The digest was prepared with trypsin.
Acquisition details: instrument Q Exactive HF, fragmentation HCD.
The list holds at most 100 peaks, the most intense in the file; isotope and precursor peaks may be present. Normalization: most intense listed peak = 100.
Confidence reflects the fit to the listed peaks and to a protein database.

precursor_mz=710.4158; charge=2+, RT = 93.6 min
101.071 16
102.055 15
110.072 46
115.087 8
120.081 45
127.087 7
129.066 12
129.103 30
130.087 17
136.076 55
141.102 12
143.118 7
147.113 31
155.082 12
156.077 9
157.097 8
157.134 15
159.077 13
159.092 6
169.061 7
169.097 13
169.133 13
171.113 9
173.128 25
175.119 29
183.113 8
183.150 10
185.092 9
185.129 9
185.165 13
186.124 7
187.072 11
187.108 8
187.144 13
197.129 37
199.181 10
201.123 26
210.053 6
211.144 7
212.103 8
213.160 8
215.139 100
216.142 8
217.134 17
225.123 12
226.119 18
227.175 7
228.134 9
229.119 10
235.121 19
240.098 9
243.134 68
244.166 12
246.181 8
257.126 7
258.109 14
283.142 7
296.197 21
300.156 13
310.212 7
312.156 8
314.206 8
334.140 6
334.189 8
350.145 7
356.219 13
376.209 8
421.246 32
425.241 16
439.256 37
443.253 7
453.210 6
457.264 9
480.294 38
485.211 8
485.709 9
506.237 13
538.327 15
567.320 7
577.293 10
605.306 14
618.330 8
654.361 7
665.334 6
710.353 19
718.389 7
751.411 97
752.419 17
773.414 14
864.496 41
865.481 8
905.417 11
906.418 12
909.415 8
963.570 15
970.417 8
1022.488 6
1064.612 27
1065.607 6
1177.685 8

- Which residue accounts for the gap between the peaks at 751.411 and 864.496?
  Gap of 113.085 observed, consistent with residue mass 113.084 for leucine or isoleucine (L/I).

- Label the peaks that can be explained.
  147.113 (y1 +K), 246.181 (y2 +V), 480.294 (y4 +PH), 567.320 (y5 +S), 654.361 (y6 +S), 751.411 (y7 +P), 376.209 (y7^2+), 864.496 (y8 +L), 963.570 (y9 +V), 1064.612 (y10 +T), 1177.685 (y11 +I), 243.134 (b2 +EI), 356.219 (b3 +I), 457.264 (b4 +T), 129.103 (y1-H2O), 130.087 (y1-NH3), 225.123 (b2-H2O), 439.256 (b4-H2O), 538.327 (b5-H2O), 102.055 (a1), 215.139 (a2), 296.197 (int. ITV-H2O), 310.212 (int. VLP), 314.206 (int. ITV), 334.189 (int. PHV), 506.237 (int. PSSPH), 605.306 (int. PSSPHV), 110.072 (immonium H), 216.142 (a2 isotope), 752.419 (y7 isotope), 1065.607 (y10 isotope)

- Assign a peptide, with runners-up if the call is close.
  EIITVLPSSPHVK (99%)

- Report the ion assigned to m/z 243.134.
  m/z 243.134 is labelled b2, which refers to the first 2 residues (EI), charge 1+.

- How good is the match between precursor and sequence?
  +2.6 ppm, based on a calculated m/z of 710.4139.

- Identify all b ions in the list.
  b2, b3 and b4.

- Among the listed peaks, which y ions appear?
  y1, y2, y4, y5, y6, y7, y8, y9, y10 and y11.